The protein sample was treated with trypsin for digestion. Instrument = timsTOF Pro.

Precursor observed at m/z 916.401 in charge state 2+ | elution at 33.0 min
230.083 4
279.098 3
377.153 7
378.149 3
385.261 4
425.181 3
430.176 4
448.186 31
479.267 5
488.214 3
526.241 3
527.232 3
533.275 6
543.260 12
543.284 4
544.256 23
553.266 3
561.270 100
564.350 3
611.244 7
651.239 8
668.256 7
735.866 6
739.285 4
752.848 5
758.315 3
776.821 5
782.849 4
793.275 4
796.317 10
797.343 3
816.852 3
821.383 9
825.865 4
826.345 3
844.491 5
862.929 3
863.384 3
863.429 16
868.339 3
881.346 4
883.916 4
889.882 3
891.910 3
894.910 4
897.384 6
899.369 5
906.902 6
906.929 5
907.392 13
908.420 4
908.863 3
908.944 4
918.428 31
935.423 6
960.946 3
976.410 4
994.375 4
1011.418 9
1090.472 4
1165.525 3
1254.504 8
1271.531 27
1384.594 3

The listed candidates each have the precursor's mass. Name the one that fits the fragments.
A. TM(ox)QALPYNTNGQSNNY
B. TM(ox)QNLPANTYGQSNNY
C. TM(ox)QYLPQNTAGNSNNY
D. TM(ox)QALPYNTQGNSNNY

D

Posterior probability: 0.99
Ions assigned: b5 at 561.270; b4 at 448.186; y11 at 1271.531; precursor-H2O++ at 907.392; b5-H2O at 543.260; y7 at 796.317; y9 at 1011.418; b7 at 821.383; y11-NH3 at 1254.504; y6-NH3 at 651.239; b3 at 377.153; y5 at 611.244; y6 at 668.256; b8 at 935.423; a5 at 533.275; y8 at 897.384; y9-NH3 at 994.375; b4-H2O at 430.176; y12 at 1384.594; y2-NH3 at 279.098